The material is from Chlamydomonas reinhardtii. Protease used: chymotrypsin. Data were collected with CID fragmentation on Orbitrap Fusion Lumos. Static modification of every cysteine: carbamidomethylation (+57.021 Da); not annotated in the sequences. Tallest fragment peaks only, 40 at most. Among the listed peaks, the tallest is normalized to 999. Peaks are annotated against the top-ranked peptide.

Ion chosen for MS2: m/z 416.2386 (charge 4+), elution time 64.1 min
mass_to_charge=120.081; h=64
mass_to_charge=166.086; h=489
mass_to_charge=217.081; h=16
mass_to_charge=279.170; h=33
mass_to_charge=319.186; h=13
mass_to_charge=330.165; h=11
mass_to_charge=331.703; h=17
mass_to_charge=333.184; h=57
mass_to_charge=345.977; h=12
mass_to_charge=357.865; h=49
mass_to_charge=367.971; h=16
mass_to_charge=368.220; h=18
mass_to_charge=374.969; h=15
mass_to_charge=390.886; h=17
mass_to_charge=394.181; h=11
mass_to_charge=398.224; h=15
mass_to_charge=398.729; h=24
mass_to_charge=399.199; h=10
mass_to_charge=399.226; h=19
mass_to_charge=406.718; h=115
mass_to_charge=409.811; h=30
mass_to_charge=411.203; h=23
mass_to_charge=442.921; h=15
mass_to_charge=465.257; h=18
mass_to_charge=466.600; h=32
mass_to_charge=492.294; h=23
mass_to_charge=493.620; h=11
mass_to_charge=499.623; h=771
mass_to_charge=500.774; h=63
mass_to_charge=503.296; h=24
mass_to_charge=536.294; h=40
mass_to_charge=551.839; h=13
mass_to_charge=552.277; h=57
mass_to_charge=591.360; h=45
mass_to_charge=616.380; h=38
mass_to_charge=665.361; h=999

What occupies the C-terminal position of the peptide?
Phenylalanine (F).

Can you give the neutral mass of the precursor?
1660.925 Da, where the mass equals 4 times (m/z − 1.00728).

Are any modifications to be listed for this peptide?
No, nothing to report.

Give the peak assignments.
166.086 (y1+), 492.294 (y4+), 591.360 (y5+), 331.703 (y6++), 465.257 (b8++), 500.774 (b9++), 536.294 (b10++), 357.865 (b10+++), 390.886 (b11+++), 442.921 (b12+++), 466.600 (b13+++), 499.623 (b14+++), 120.081 (imm F)

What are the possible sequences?
KTRLTEAEAAVRAVF (0.99)

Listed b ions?
b8, b9, b10, b11, b12, b13 and b14.